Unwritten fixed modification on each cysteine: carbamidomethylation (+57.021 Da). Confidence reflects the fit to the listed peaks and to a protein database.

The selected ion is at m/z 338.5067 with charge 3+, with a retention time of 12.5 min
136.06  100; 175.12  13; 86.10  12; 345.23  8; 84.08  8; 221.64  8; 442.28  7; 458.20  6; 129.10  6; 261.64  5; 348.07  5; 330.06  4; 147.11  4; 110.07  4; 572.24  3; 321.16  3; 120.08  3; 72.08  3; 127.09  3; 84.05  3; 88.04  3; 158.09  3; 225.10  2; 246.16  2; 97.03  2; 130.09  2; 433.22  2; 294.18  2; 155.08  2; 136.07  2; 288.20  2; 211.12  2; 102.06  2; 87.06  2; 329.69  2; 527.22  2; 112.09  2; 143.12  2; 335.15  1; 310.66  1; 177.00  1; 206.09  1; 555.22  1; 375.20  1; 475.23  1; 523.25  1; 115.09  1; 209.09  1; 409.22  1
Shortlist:
#1 ARDDNPGLR, probability 90%
PTMs: none | Formula: C40H68N16O15 | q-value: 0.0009 | Taxon: Homo sapiens | Precursor neutral mass: 1012.498 Da
Matched peaks:
136.06  100 <unassigned>; 175.12  13 <y1>; 86.10  12 <L/I immonium>; 345.23  8 <y3>; 84.08  8 <unassigned>; 221.64  8 <y4(2+)>; 442.28  7 <y4>; 458.20  6 <b4>; 129.10  6 <unassigned>; 261.64  5 <unassigned>; 348.07  5 <unassigned>; 330.06  4 <unassigned>; 147.11  4 <unassigned>; 110.07  4 <unassigned>; 572.24  3 <b5>; 321.16  3 <unassigned>; 120.08  3 <unassigned>; 72.08  3 <unassigned>; 127.09  3 <unassigned>; 84.05  3 <unassigned>; 88.04  3 <D immonium>; 158.09  3 <y1-17>; 225.10  2 <unassigned>; 246.16  2 <unassigned>; 97.03  2 <unassigned>; 130.09  2 <unassigned>; 433.22  2 <unassigned>; 294.18  2 <unassigned>; 155.08  2 <unassigned>; 136.07  2 <unassigned>; 288.20  2 <y2>; 211.12  2 <b2-17>; 102.06  2 <unassigned>; 87.06  2 <N immonium>; 329.69  2 <unassigned>; 527.22  2 <unassigned>; 112.09  2 <R-17 immonium>; 143.12  2 <unassigned>; 335.15  1 <b6(2+)>; 310.66  1 <unassigned>; 177.00  1 <unassigned>; 206.09  1 <unassigned>; 555.22  1 <b5-17>; 375.20  1 <unassigned>; 475.23  1 <unassigned>; 523.25  1 <unassigned>; 115.09  1 <unassigned>; 209.09  1 <unassigned>; 409.22  1 <unassigned>

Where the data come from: The origin of the sample is Homo sapiens. The proteins underwent trypsin digestion. These are HCD spectra.